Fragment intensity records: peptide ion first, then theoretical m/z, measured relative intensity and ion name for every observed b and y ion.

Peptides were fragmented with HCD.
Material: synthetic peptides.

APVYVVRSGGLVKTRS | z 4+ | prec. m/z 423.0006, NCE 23
MZ 106.0499 INT 15 <y(1)>
MZ 169.0972 INT 100 <b(2)>
MZ 246.1505 INT 9 <y(4)++>
MZ 268.1656 INT 35 <b(3)>
MZ 295.6847 INT 14 <y(5)++>
MZ 363.1987 INT 40 <y(3)>
MZ 387.2350 INT 11 <y(11)+++>
MZ 420.2578 INT 56 <y(12)+++>
MZ 452.7642 INT 9 <y(9)++>
MZ 474.6123 INT 516 <y(13)+++>
MZ 491.2936 INT 54 <y(4)>
MZ 493.7745 INT 6 <b(10)++>
MZ 507.6351 INT 999 <y(14)+++>
MZ 530.2973 INT 6 <b(5)>
MZ 530.8147 INT 10 <y(10)++>
MZ 539.9860 INT 715 <y(15)+++>
MZ 550.3166 INT 15 <b(11)++>
MZ 580.3489 INT 37 <y(11)++>
MZ 590.3621 INT 9 <y(5)>
MZ 629.8831 INT 105 <y(12)++>
MZ 711.4148 INT 141 <y(13)++>
MZ 760.9490 INT 24 <y(14)++>

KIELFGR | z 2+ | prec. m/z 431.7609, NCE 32
MZ 175.1190 INT 65 <y(1)>
MZ 232.1404 INT 34 <y(2)>
MZ 242.1863 INT 35 <b(2)>
MZ 371.2289 INT 10 <b(3)>
MZ 379.2088 INT 101 <y(3)>
MZ 492.2929 INT 278 <y(4)>
MZ 621.3355 INT 999 <y(5)>
MZ 734.4196 INT 669 <y(6)>

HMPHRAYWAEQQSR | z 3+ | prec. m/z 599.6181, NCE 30
MZ 175.1190 INT 17 <y(1)>
MZ 262.1510 INT 2 <y(2)>
MZ 269.1067 INT 230 <b(2)>
MZ 330.1634 INT 5 <b(5)++>
MZ 390.2096 INT 5 <y(3)>
MZ 447.2136 INT 6 <b(7)++>
MZ 518.2681 INT 23 <y(4)>
MZ 540.2532 INT 5 <b(8)++>
MZ 575.7718 INT 5 <b(9)++>
MZ 640.2931 INT 5 <b(10)++>
MZ 647.3107 INT 15 <y(5)>
MZ 647.8180 INT 12 <y(10)++>
MZ 704.3224 INT 6 <b(11)++>
MZ 716.3475 INT 18 <y(11)++>
MZ 718.3478 INT 19 <y(6)>
MZ 764.8738 INT 999 <y(12)++>
MZ 830.3940 INT 133 <y(13)++>
MZ 904.4272 INT 7 <y(7)>
MZ 1067.4905 INT 6 <y(8)>
MZ 1138.5276 INT 11 <y(9)>

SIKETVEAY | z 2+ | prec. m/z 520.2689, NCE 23
MZ 182.0812 INT 999 <y(1)>
MZ 201.1234 INT 110 <b(2)>
MZ 253.1183 INT 554 <y(2)>
MZ 329.2183 INT 18 <b(3)>
MZ 382.1609 INT 78 <y(3)>
MZ 394.2134 INT 141 <b(7)++>
MZ 429.7320 INT 127 <b(8)++>
MZ 458.2609 INT 72 <b(4)>
MZ 559.3086 INT 40 <b(5)>
MZ 582.2770 INT 12 <y(5)>
MZ 787.4196 INT 525 <b(7)>
MZ 839.4146 INT 298 <y(7)>
MZ 858.4567 INT 669 <b(8)>

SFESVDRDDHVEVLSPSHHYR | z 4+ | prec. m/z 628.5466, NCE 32
MZ 175.1190 INT 224 <y(1)>
MZ 235.1077 INT 494 <b(2)>
MZ 238.1242 INT 273 <y(3)++>
MZ 306.6537 INT 263 <y(4)++>
MZ 338.1823 INT 214 <y(2)>
MZ 364.1503 INT 71 <b(3)>
MZ 398.6961 INT 460 <y(6)++>
MZ 442.2121 INT 402 <y(7)++>
MZ 475.2412 INT 569 <y(3)>
MZ 498.7541 INT 200 <y(8)++>
MZ 525.9269 INT 197 <y(13)+++>
MZ 548.2883 INT 174 <y(9)++>
MZ 594.7495 INT 544 <b(10)++>
MZ 612.3001 INT 284 <y(4)>
MZ 612.8096 INT 462 <y(10)++>
MZ 644.2836 INT 99 <b(11)++>
MZ 662.3439 INT 277 <y(11)++>
MZ 699.3322 INT 183 <y(5)>
MZ 708.8049 INT 519 <b(12)++>
MZ 716.6788 INT 265 <y(18)+++>
MZ 758.3392 INT 438 <b(13)++>
MZ 759.6929 INT 560 <y(19)+++>
MZ 796.3849 INT 999 <y(6)>
MZ 814.8812 INT 91 <b(14)++>
MZ 883.4169 INT 787 <y(7)>
MZ 936.4058 INT 229 <b(8)>
MZ 996.5010 INT 447 <y(8)>
MZ 1051.4327 INT 397 <b(9)>
MZ 1095.5695 INT 172 <y(9)>
MZ 1224.6119 INT 100 <y(10)>

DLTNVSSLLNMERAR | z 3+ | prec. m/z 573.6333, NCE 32
MZ 175.1190 INT 106 <y(1)>
MZ 229.1183 INT 255 <b(2)>
MZ 246.1561 INT 26 <y(2)>
MZ 330.1660 INT 55 <b(3)>
MZ 402.2572 INT 28 <y(3)>
MZ 444.2089 INT 17 <b(4)>
MZ 445.2373 INT 27 <y(7)++>
MZ 501.7793 INT 33 <y(8)++>
MZ 543.2773 INT 26 <b(5)>
MZ 545.2953 INT 205 <y(9)++>
MZ 588.8113 INT 796 <y(10)++>
MZ 638.3455 INT 308 <y(11)++>
MZ 695.3670 INT 534 <y(12)++>
MZ 737.3719 INT 134 <b(13)++>
MZ 745.8908 INT 999 <y(13)++>

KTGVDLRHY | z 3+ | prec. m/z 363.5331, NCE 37
MZ 182.0812 INT 436 <y(1)>
MZ 230.1499 INT 47 <b(2)>
MZ 294.6663 INT 443 <y(4)++>
MZ 319.1401 INT 565 <y(2)>
MZ 352.1797 INT 85 <y(5)++>
MZ 430.2247 INT 74 <y(7)++>
MZ 475.2412 INT 301 <y(3)>
MZ 588.3253 INT 834 <y(4)>
MZ 703.3522 INT 999 <y(5)>
MZ 770.4519 INT 45 <b(7)>
MZ 802.4206 INT 119 <y(6)>
MZ 859.4421 INT 266 <y(7)>

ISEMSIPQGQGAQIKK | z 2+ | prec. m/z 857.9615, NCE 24
MZ 147.1128 INT 15 <y(1)>
MZ 201.1234 INT 10 <b(2)>
MZ 275.2078 INT 32 <y(2)>
MZ 330.1660 INT 46 <b(3)>
MZ 388.2918 INT 15 <y(3)>
MZ 461.2065 INT 23 <b(4)>
MZ 516.3504 INT 16 <y(4)>
MZ 527.8038 INT 80 <y(10)++>
MZ 548.2385 INT 89 <b(5)>
MZ 584.3458 INT 25 <y(11)++>
MZ 587.3875 INT 9 <y(5)>
MZ 627.8619 INT 25 <y(12)++>
MZ 644.4090 INT 27 <y(6)>
MZ 661.3225 INT 72 <b(6)>
MZ 693.3821 INT 48 <y(13)++>
MZ 757.9034 INT 60 <y(14)++>
MZ 801.4194 INT 38 <y(15)++>
MZ 829.4890 INT 46 <y(8)>
MZ 957.5476 INT 12 <y(9)>
MZ 1054.6003 INT 999 <y(10)>
MZ 1167.6844 INT 52 <y(11)>
MZ 1254.7164 INT 54 <y(12)>
MZ 1385.7570 INT 14 <y(13)>
MZ 1440.7151 INT 15 <b(14)>
MZ 1514.7996 INT 8 <y(14)>

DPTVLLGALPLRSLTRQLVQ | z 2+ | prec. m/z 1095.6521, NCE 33
MZ 147.0764 INT 7 <y(1)>
MZ 213.0870 INT 3 <b(2)>
MZ 246.1448 INT 5 <y(2)>
MZ 314.1347 INT 13 <b(3)>
MZ 413.2031 INT 18 <b(4)>
MZ 487.2875 INT 1 <y(4)>
MZ 526.2871 INT 30 <b(5)>
MZ 639.3712 INT 15 <b(6)>
MZ 643.3886 INT 2 <y(5)>
MZ 655.8988 INT 7 <y(11)++>
MZ 696.3926 INT 9 <b(7)>
MZ 712.4408 INT 4 <y(12)++>
MZ 744.4363 INT 3 <y(6)>
MZ 747.9594 INT 2 <y(13)++>
MZ 767.4298 INT 17 <b(8)>
MZ 776.4701 INT 6 <y(14)++>
MZ 833.0121 INT 5 <y(15)++>
MZ 852.5120 INT 15 <b(16)++>
MZ 857.5203 INT 2 <y(7)>
MZ 880.5139 INT 7 <b(9)>
MZ 889.5542 INT 8 <y(16)++>
MZ 916.5413 INT 6 <b(17)++>
MZ 939.0884 INT 4 <y(17)++>
MZ 944.5524 INT 7 <y(8)>
MZ 973.0833 INT 11 <b(18)++>
MZ 989.6122 INT 11 <y(18)++>
MZ 1022.6175 INT 43 <b(19)++>
MZ 1038.1385 INT 999 <y(19)++>
MZ 1246.7518 INT 2 <b(12)>
MZ 1310.7903 INT 3 <y(11)>